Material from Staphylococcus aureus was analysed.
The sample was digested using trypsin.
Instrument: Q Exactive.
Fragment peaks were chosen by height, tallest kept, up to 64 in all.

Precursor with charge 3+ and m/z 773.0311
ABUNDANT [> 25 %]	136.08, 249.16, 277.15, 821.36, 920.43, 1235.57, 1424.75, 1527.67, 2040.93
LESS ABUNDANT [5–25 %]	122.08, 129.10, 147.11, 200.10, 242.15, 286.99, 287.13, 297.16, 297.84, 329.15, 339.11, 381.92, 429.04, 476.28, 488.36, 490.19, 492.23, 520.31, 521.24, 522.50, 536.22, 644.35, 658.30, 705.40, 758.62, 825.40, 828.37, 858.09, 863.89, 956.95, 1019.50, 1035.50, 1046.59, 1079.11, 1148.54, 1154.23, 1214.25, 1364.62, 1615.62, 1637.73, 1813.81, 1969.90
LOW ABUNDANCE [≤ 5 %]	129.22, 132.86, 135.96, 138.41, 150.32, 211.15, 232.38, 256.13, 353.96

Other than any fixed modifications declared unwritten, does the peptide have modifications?
No.

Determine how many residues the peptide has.
Length: 20 residues.

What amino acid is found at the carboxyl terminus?
Lysine, symbol K.

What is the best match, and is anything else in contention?
YLAGVSAQYESEVVYHNMEK (near certain)

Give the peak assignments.
129.10 y1-H2O
136.08 Y immonium
147.11 y1
200.10 int(AQ)
242.15 int(LAG)
249.16 a2
277.15 b2
287.13 int(SAQ)
521.24 y4
658.30 y5
821.36 y6
828.37 y13++
863.89 y14++
920.43 y7
956.95 y16++
1019.50 y8
1148.54 y9
1235.57 y10
1364.62 y11
1527.67 y12
1637.73 y13-H2O
1813.81 y15
1969.90 y17
2040.93 y18